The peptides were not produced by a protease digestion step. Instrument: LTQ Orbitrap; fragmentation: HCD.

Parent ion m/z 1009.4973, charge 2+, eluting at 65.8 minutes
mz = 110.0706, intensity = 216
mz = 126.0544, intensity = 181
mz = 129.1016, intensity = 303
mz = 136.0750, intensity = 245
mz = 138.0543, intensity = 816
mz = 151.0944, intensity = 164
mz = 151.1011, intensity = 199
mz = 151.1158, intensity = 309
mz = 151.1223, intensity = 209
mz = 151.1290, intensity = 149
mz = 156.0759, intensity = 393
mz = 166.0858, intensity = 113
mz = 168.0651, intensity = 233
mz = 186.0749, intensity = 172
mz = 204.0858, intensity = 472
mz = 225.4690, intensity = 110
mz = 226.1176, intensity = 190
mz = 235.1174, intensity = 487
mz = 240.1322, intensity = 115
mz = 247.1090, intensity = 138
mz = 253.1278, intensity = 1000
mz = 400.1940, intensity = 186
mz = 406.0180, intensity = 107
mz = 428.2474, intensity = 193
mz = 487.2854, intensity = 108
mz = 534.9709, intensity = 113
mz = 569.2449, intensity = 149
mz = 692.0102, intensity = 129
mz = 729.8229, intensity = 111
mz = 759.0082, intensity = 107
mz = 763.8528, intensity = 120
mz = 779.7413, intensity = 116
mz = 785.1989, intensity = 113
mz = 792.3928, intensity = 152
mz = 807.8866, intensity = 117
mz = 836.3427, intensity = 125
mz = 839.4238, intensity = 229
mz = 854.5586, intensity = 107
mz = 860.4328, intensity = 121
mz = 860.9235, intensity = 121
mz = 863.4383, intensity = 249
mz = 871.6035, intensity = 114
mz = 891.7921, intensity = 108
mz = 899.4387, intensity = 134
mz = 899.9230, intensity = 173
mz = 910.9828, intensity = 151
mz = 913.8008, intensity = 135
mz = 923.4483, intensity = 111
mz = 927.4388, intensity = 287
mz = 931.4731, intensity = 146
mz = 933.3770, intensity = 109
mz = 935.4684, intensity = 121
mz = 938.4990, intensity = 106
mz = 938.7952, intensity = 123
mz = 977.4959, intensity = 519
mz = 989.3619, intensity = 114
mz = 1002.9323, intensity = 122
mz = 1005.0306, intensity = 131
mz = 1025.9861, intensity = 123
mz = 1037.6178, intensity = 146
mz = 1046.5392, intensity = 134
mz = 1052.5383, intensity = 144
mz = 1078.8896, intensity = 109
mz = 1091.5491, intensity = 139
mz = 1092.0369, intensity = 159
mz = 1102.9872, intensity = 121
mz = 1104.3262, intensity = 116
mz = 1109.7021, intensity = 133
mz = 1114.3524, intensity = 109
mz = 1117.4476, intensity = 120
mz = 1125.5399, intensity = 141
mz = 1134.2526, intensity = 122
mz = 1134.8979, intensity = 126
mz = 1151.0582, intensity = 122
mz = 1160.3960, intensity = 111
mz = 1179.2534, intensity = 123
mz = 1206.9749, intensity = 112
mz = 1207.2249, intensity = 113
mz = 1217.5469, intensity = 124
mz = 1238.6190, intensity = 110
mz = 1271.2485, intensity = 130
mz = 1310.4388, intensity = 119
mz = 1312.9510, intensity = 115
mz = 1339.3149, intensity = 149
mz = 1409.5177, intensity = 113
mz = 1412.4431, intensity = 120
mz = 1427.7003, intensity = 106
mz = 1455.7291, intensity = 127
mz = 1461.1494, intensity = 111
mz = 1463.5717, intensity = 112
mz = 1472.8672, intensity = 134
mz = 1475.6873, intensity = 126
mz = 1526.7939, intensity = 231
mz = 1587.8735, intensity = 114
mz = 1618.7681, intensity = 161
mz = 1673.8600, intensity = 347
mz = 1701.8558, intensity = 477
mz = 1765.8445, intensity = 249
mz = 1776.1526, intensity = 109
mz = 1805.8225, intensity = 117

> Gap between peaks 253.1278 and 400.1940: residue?
The spacing comes out at 147.0662. That corresponds to phenylalanine (F), residue mass 147.0684.

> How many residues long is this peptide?
Number of residues: 16.

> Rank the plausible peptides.
1) ERM(+15.99)FLSFPTTKTYFPH (prob. 99%)

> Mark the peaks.
110.0706 imm. H, 136.0750 imm. Y, 156.0759 y1, 235.1174 y2-H2O, 253.1278 y2, 400.1940 y3, 792.3928 y6, 863.4383 b7-CH4SO, 899.4387 a7, 923.4483 b15-NH3^2, 927.4388 b7, 977.4959 p-CH4SO^2, 1091.5491 y9, 1125.5399 b9, 1238.6190 y10, 1455.7291 b12, 1618.7681 b13, 1701.8558 b14-CH4SO, 1765.8445 b14

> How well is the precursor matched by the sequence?
By calculation the m/z is 1009.4957, which means an error of +1.6 ppm.

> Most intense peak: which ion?
You are looking at y2 at m/z 253.1278, which corresponds to the last 2 residues (PH), charge 1+.

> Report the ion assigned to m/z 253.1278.
The peak at m/z 253.1278 is y2: the last 2 residues (PH), charge 1+.